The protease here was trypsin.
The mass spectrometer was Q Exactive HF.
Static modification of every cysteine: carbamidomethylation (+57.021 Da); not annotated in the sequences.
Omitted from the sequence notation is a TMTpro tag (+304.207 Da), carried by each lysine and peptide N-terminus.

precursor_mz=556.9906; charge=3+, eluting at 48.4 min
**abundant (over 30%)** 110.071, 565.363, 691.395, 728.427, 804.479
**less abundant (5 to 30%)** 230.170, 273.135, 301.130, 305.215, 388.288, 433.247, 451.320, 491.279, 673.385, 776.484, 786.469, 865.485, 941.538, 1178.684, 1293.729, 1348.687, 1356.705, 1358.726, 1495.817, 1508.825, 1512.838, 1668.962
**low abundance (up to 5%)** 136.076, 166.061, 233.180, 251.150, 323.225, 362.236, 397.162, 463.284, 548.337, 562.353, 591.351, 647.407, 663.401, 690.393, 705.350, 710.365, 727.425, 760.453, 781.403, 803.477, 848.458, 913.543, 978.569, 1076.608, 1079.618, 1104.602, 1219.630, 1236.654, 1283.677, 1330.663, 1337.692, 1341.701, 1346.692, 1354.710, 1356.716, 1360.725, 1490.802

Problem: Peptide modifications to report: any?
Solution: No modification to report.

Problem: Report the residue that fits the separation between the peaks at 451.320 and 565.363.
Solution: That is a gap of 114.043, so it matches asparagine (N) (residue mass 114.043).

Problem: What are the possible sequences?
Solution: GEVTIHYNK
Certainty: 99%

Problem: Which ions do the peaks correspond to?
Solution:
451.320  y_1
565.363  y_2
728.427  y_3
865.485  y_4
433.247  y_4^2+
978.569  y_5
1079.618  y_6
1178.684  y_7
362.236  b_1
491.279  b_2
691.395  b_4
804.479  b_5
941.538  b_6
1104.602  b_7
548.337  y_2-NH3
848.458  y_4-NH3
673.385  b_4-H2O
786.469  b_5-H2O
463.284  a_2
562.353  a_3
663.401  a_4
776.484  a_5
913.543  a_6
1076.608  a_7
1668.962  precursor
251.150  IH internal
273.135  HY-CO internal
301.130  HY internal
110.071  H immonium
136.076  Y immonium
305.215  intact tag

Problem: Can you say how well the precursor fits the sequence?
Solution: The error is +0.5 ppm relative to the theoretical m/z of 556.9903.